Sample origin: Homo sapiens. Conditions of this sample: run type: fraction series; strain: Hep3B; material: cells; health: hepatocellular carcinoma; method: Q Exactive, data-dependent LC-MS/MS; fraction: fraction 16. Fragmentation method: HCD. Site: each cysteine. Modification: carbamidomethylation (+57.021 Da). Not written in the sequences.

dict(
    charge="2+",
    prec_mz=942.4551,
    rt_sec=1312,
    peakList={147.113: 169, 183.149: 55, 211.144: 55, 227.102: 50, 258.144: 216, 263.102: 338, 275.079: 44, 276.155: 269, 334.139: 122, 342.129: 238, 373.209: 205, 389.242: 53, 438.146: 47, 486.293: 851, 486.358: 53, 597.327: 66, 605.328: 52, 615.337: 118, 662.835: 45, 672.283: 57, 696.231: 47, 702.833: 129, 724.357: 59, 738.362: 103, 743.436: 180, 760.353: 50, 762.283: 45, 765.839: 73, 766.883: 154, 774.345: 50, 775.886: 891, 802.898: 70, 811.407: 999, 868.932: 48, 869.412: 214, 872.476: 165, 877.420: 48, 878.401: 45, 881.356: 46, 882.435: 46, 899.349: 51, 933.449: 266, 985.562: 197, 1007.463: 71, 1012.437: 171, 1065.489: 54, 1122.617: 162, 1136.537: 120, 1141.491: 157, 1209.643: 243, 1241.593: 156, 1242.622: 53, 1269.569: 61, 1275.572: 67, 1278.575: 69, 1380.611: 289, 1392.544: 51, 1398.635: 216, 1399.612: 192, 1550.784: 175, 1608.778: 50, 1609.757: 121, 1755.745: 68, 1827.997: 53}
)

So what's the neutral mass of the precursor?
The neutral mass is 1882.896 Da, from (m/z − 1.00728) × 2.

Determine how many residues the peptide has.
The peptide is 16 residues long.

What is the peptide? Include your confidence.
FDAPEDSHLEKEPLEK 0.99

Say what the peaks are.
147.113 -> y1, 183.149 -> int. PL-CO, 211.144 -> int. PL, 227.102 -> int. PE, 258.144 -> y2-H2O, 263.102 -> b2, 276.155 -> y2, 334.139 -> b3, 342.129 -> int. PED, 389.242 -> y3, 486.293 -> y4, 597.327 -> y5-H2O, 605.328 -> y10(2+), 615.337 -> y5, 662.835 -> y11(2+), 743.436 -> y6, 762.283 -> b7, 766.883 -> y13-H2O(2+), 775.886 -> y13(2+), 802.898 -> y14-NH3(2+), 811.407 -> y14(2+), 868.932 -> y15(2+), 869.412 -> b15(2+), 872.476 -> y7, 881.356 -> b8-H2O, 899.349 -> b8, 933.449 -> prec-H2O(2+), 985.562 -> y8, 1012.437 -> b9, 1122.617 -> y9, 1141.491 -> b10, 1209.643 -> y10, 1269.569 -> b11, 1380.611 -> b12-H2O, 1398.635 -> b12, 1550.784 -> y13, 1608.778 -> b14